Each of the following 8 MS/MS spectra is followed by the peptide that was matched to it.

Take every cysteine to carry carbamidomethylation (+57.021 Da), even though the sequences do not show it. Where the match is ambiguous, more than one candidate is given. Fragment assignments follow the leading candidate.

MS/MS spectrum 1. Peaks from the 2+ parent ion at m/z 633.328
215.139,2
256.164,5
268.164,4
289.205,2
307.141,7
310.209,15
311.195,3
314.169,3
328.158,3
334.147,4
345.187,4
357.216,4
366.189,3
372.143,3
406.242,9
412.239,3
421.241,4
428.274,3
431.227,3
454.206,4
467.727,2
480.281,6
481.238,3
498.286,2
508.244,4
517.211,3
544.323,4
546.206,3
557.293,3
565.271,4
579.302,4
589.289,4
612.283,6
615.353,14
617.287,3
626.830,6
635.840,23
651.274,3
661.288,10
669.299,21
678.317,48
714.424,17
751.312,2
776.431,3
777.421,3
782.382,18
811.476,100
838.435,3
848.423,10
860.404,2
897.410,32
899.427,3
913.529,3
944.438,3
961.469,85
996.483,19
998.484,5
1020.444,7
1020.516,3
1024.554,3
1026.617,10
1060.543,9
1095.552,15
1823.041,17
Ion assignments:
307.141 → y2
454.206 → y3
589.289 → y11-NH3 2+
612.283 → y5
669.299 → y6
782.382 → y7
897.410 → y8
996.483 → y9
1095.552 → y10
Ranking:
1. AVVVDLGTGFCK	firm
Molecular formula: C56H92N14O17S | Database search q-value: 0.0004 | Order taken from the database: A1-V2, T8-G9, C11-K12

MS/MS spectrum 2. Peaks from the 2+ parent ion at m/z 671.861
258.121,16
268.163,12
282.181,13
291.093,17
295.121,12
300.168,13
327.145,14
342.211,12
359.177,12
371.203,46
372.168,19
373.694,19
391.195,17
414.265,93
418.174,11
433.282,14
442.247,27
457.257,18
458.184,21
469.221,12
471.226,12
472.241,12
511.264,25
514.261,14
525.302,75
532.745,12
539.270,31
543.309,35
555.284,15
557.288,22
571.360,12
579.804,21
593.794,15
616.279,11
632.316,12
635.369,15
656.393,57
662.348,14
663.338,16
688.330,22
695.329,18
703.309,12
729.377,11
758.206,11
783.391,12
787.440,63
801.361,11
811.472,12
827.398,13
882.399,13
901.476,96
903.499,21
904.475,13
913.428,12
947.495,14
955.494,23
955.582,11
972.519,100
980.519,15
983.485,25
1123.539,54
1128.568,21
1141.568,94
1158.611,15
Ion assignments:
258.121 → internal WA
268.163 → internal PLG
300.168 → internal LW
371.203 → b3
372.168 → internal WAN
414.265 → y4
442.247 → b4
471.226 → internal MLEP
525.302 → y5-H2O
539.270 → b5-NH3
543.309 → y5
579.804 → y10 2+
656.393 → y6
663.338 → prec-NH3 2+
783.391 → b7-NH3
787.440 → y7
901.476 → y8
955.494 → y9-NH3
972.519 → y9
1141.568 → y10-NH3
1158.611 → y10
Ranking:
1. ALWANMLEPLGK	firm
Molecular formula: C62H99N15O16S | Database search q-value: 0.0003 | Order taken from the database: A1-L2, P9-K12

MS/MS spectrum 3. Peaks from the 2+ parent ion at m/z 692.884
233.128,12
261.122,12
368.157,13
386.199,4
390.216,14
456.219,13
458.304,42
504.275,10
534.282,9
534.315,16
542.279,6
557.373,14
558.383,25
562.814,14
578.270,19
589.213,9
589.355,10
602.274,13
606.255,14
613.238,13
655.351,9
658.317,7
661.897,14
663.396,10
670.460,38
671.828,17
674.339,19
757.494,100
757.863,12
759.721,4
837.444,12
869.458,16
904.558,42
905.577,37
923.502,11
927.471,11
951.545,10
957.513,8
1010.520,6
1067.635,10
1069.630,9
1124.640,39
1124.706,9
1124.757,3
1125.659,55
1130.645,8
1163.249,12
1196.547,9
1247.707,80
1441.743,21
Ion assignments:
233.128 → a2
261.122 → b2
368.157 → internal GYF
458.304 → y4
534.315 → y9 2+
557.373 → y5
670.460 → y6
757.494 → y7
904.558 → y8
927.471 → b8
1067.635 → y9
1124.640 → y10
Ranking:
1. M(ox)LGYFSLVGLLR	firm
Molecular formula: C65H105N15O16S | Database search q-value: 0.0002 | Order taken from the database: M1-L2, G9-R12

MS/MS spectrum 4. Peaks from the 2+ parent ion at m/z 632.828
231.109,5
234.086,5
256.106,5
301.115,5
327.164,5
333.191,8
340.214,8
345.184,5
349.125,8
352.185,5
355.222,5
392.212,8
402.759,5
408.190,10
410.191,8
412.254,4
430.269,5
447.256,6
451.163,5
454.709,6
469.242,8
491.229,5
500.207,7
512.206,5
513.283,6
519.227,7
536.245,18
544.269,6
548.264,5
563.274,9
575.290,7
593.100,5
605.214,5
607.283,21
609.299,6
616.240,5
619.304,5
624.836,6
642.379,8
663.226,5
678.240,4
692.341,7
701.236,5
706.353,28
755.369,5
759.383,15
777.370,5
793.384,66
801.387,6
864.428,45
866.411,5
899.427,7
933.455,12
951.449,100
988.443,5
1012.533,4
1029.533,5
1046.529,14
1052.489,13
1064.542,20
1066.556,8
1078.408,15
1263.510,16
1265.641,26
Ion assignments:
408.190 → y3
519.227 → y4-NH3
536.245 → y4
607.283 → y5
706.353 → y6
793.384 → y7
864.428 → y8
933.455 → y9-H2O
951.449 → y9
1046.529 → y10-H2O
1064.542 → y10
Ranking:
1. SILSASVAQTCK	firm
Molecular formula: C52H93N15O19S | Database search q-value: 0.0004 | Order taken from the database: S1-I2, T10-K12

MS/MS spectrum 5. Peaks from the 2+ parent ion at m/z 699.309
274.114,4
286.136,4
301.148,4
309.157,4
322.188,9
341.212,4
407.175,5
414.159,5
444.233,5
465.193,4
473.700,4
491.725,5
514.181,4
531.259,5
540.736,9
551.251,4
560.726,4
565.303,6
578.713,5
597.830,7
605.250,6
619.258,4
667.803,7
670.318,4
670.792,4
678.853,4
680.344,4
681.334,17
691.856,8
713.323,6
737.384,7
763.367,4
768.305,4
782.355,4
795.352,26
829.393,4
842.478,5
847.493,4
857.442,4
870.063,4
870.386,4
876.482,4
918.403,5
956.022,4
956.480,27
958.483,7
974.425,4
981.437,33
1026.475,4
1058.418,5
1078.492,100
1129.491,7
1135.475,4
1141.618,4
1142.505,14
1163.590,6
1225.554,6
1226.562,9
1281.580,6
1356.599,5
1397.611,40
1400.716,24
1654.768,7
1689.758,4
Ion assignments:
322.188 → y2
565.303 → y4
670.792 → y10 2+
680.344 → y5
795.352 → y6
981.437 → y7
1058.418 → b9-H2O
1078.492 → y8
1225.554 → y9
1397.611 → prec
Ranking:
1. GDFPWDDKDFR	firm
Molecular formula: C64H84N16O20 | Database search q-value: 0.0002 | Order taken from the database: K8-D9, F10-R11

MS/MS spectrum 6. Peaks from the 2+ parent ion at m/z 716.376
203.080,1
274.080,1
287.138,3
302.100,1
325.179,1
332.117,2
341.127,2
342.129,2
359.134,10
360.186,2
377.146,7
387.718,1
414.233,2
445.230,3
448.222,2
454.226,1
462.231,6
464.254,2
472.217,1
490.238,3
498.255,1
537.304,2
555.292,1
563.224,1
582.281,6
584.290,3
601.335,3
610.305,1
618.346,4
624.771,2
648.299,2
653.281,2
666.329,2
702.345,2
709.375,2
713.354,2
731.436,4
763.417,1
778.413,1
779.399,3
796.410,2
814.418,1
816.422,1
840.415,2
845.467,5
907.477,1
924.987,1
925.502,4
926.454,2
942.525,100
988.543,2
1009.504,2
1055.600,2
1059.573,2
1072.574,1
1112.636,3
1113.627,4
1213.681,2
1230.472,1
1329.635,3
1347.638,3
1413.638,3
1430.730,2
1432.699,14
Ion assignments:
359.134 → b4-H2O
377.146 → b4
414.233 → y7-H2O 2+
472.217 → b5-H2O
490.238 → b5
618.346 → y5
731.436 → y6
796.410 → b8-H2O
814.418 → b8
845.467 → y7
925.502 → y8-NH3
942.525 → y8
1055.600 → y9
1112.636 → y10
1213.681 → y11
Ranking:
1. SMTGIPNLQETLK	firm
Molecular formula: C61H106N16O21S | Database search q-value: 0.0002 | Order taken from the database: S1-M2, Q9-K13

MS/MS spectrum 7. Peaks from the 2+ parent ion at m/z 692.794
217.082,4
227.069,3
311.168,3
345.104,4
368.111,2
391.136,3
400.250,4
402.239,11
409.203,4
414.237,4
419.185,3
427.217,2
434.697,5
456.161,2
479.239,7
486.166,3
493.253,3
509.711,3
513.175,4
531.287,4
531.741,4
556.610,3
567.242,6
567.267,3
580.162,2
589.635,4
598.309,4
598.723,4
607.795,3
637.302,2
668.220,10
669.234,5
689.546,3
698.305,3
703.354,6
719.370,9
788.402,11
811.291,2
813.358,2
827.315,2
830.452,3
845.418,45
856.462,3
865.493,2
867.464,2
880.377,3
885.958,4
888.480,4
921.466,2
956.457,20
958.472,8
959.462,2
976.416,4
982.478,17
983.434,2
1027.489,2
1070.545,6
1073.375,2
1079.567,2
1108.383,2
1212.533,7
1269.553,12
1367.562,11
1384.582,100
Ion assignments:
402.239 → y4
531.287 → y5
668.220 → b7
788.402 → y7
845.418 → y8
982.478 → y9
1212.533 → y11
1269.553 → y12
1384.582 → prec
Ranking:
1. DGDDHGAWEGGIR	firm
Molecular formula: C57H81N19O22 | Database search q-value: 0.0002 | Order taken from the database: G10-R13

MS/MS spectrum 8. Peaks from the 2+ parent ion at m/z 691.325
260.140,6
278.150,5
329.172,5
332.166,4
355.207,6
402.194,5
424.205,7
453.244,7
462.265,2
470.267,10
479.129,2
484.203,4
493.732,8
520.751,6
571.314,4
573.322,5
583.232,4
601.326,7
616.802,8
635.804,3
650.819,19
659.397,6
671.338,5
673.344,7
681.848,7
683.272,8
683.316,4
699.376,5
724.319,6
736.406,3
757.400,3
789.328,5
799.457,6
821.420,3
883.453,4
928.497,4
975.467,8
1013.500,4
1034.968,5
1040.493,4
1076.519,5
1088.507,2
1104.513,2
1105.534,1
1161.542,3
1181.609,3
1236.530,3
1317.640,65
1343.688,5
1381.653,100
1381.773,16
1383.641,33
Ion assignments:
260.140 → y2-H2O
278.150 → y2
453.244 → b4-NH3
470.267 → b4
571.314 → b5
683.272 → y5
699.376 → b6
975.467 → b8
1040.493 → b9-CH4SO
1104.513 → b9
1161.542 → y10-CH4SO
Ranking:
1. RALETQM(ox)EEMK	good
Molecular formula: C55H96N16O21S2 | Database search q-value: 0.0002 | Order taken from the database: R1-E4, M7-E8, M10-K11

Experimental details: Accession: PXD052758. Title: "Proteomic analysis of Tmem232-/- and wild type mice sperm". The sample was taken from Mus musculus. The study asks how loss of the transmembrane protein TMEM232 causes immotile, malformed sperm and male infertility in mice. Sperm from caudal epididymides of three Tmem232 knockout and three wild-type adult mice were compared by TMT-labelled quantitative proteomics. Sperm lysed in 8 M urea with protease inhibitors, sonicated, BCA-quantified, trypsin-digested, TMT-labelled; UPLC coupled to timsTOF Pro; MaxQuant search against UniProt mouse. The digestion used trypsin. The mass spectrometer was timsTOF Pro. Charge deconvolution was applied to those fragments whose charge was readable.